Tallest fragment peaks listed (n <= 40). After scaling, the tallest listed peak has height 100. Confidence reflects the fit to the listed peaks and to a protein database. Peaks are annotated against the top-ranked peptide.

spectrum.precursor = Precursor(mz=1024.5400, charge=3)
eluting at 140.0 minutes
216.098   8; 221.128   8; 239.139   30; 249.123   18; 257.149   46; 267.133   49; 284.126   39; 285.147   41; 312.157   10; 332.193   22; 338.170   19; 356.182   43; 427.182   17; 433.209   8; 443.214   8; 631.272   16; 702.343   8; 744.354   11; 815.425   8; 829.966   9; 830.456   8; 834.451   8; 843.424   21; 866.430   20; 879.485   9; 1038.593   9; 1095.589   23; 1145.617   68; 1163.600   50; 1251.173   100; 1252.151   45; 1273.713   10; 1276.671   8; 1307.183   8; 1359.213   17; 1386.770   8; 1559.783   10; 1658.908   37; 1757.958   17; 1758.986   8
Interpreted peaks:
332.19,y3+ +NAK
1145.62,y10+
1273.71,y11+ +K
1658.91,y16+
829.97,y16++
1757.96,y17+ +V
879.49,y17++
1095.59,y21++
1251.17,y24++ +PDV
285.15,b2+ +[+42.0106]-EL
356.18,b3+ +A
443.21,b4+ +S
267.13,b2-H2O+
338.17,b3-H2O+
257.15,a2+
216.10,int SQ
312.16,int PDV
427.18,int PDVD
433.21,int DGFL
631.27,int PDVDGF
Rank 1: [+42.0106]-ELASQPDVDGFLVGGASLKPEFVDIINAK
Conf.: strong
Modified residues: acetylation on the N-terminus | Source protein: Triosephosphate isomerase (TPI1, P60174) | Protein positions: 220-248 | Protein's organism: Homo sapiens

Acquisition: Organism(s): Homo sapiens. Experimental condition: material: monocyte culture supernatant (secretome); method: SDS-PAGE in-gel digest, nanoLC-MS/MS Q Exactive HCD, label-free. Protein digestion was performed with trypsin. Fragmentation method: HCD.